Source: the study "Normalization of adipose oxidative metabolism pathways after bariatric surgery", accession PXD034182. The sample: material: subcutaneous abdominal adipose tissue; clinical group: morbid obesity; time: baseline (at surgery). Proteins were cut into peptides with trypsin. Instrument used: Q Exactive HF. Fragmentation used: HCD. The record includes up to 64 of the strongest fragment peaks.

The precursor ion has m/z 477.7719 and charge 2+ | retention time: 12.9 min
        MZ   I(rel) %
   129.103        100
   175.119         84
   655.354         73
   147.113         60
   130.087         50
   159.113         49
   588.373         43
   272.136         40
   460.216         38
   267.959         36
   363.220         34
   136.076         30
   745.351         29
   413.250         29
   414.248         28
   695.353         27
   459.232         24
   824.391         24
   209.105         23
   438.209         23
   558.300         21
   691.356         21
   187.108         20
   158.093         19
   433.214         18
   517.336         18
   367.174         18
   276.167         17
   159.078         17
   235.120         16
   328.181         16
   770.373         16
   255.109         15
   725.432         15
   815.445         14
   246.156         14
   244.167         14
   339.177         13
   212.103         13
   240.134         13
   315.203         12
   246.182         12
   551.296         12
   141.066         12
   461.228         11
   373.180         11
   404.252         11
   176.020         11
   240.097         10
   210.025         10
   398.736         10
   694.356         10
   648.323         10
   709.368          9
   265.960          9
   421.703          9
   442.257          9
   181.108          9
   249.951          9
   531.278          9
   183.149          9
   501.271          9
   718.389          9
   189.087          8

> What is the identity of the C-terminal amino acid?
K, lysine.

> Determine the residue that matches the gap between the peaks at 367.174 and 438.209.
The separation is 71.035, consistent with alanine (A) at residue mass 71.037.

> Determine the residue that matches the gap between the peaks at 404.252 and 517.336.
Peak-to-peak difference 113.084; matches leucine or isoleucine (L/I), residue mass 113.084.

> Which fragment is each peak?
mz,ion
147.113,y1 +K
246.182,y2 +V
404.252,y4 +GT
517.336,y5 +I
588.373,y6 +A
725.432,y7 +H
363.220,y7^2+
398.736,y8^2+ +A
442.257,y9^2+ +S
159.078,b2 +AS
367.174,b4 +AH
438.209,b5 +A
551.296,b6 +I
709.368,b8 +GT
129.103,y1-H2O
130.087,y1-NH3
141.066,b2-H2O
212.103,b3-H2O
691.356,b8-H2O
339.177,a4

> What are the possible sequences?
ASAHAIGTVK (high)

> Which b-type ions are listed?
b2, b4, b5, b6 and b8.

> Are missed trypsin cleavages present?
None present.

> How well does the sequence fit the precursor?
Theory gives m/z 477.7720; the error is then -0.2 ppm.

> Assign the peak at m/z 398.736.
m/z 398.736 is identified as y8^2+, representing the last 8 residues (AHAIGTVK), charge 2+.